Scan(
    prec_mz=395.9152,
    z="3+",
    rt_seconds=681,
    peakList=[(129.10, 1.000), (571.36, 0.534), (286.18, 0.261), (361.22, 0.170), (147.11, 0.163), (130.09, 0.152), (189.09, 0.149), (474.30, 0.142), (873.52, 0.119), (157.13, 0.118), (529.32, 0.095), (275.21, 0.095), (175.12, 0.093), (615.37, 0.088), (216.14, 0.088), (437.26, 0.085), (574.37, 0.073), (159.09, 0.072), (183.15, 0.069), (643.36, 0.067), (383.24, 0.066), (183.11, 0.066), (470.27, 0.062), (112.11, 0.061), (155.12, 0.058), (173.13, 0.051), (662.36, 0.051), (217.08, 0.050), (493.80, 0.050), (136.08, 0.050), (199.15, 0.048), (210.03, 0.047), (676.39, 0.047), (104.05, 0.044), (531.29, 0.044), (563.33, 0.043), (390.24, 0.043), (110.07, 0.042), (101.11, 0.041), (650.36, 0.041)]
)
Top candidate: KAISSKPLSVR
Posterior probability: 99%
Mods: none; Formula: C52H96N16O15; Calculated monoisotopic mass: 1184.7241 Da; Precursor error: -0.3 ppm; Protein match: DNA replication licensing factor MCM7 (MCM7, P38132); Residues: 218-228; Taxon: Saccharomyces cerevisiae; Measured neutral mass: 1184.724 Da; Residues whose order the peaks leave open: S4-K6, S9-V10
Fragment assignments: a1 = 101.11 | y1 = 175.12 | b2-NH3 = 183.11 | y5++ = 286.18 | y3 = 361.22 | precursor-NH3+++ = 390.24 | y8++ = 437.26 | y4 = 474.30 | y9++ = 493.80 | y10++ = 529.32 | y5 = 571.36 | b6 = 615.37 | y8 = 873.52

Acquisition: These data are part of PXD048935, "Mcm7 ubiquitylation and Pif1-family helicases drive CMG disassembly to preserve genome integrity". The sample under study is from Saccharomyces cerevisiae. The study asks which proteins partner with the F-box protein Dia2 of the SCF-Dia2 ubiquitin ligase in budding yeast, and which partners depend on the Dia2 TPR domain. Protein A-tagged Dia2 or Dia2∆TPR was immunoprecipitated from S-phase cell extracts. Controls were TAP tag alone and TAP-tagged Sld5 of the CMG helicase. Sample details: strain: W303 background; material: cell extract immunoprecipitate; time: mid S-phase; extract: IgG immunoprecipitation, gel lane cut into 40 slices. Proteolysis was carried out with trypsin. What were the spectra measured on? Orbitrap Exploris 480.